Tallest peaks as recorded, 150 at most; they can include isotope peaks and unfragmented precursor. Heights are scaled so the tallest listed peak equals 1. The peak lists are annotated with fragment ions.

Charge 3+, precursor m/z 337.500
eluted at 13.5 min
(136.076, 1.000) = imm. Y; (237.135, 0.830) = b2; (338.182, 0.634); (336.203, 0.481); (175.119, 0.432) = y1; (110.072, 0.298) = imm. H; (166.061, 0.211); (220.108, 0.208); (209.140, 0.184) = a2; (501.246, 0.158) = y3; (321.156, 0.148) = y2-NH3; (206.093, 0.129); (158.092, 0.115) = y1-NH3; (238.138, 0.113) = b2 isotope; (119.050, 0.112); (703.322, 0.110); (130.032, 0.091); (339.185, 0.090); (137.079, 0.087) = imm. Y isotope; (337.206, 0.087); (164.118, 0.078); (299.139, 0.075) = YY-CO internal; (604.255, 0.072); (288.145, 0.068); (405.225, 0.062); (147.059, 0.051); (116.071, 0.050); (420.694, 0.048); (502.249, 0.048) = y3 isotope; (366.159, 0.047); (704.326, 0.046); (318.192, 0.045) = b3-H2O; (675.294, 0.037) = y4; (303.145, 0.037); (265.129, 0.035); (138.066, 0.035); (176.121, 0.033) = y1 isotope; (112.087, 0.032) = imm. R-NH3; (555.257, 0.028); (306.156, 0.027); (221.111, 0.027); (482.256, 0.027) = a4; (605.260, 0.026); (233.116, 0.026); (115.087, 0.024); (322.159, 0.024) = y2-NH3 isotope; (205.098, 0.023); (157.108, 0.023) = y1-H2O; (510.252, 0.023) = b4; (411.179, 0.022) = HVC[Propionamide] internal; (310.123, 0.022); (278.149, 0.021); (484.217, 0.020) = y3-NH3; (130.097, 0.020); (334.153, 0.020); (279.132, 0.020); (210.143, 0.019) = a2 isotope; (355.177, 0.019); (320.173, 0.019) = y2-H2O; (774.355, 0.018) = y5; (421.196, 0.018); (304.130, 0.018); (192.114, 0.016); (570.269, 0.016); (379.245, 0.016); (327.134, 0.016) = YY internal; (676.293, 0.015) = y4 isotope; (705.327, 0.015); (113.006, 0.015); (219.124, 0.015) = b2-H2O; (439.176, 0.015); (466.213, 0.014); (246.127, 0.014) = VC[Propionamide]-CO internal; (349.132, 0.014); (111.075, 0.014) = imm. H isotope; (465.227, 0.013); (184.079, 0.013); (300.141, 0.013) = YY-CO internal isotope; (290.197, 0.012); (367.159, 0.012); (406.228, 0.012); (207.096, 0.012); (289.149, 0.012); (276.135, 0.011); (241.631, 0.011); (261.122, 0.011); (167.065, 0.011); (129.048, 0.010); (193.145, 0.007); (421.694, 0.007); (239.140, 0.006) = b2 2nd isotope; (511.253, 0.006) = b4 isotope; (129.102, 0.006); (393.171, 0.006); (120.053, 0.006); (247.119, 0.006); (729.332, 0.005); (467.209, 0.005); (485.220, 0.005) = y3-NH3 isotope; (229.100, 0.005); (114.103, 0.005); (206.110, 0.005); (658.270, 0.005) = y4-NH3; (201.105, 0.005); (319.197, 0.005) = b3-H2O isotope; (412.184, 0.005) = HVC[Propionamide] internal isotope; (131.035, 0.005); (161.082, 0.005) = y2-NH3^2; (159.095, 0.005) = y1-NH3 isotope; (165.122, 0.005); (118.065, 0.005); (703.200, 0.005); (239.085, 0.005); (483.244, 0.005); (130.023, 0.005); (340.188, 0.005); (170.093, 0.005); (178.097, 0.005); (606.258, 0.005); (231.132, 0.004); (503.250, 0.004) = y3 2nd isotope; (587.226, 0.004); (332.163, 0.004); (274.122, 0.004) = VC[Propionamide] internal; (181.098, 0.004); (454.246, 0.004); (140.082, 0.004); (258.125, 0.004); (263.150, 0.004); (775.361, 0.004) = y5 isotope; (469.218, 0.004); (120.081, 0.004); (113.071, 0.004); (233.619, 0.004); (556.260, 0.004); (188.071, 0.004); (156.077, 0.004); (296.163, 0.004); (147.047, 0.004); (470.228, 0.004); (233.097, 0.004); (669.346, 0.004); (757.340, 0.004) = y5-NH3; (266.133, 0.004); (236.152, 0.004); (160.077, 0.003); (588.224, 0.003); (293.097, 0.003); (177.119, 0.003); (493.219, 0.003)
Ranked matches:
1. VHVC[Propionamide]YYR (0.70)
Observed mass: 1009.478 Da

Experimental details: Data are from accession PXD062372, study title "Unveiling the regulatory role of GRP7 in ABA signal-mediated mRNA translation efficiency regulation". The origin of the sample is Arabidopsis thaliana. Experimental condition: material: seedlings, 3 days old; strain: Col-0; genotype: pACTIN2::FLAG-eL18y transgenic; extract: anti-FLAG immunoprecipitate; method: in-gel digest, nanoLC-MS/MS Q Exactive. Digestion enzyme: trypsin. Dissociation method: HCD.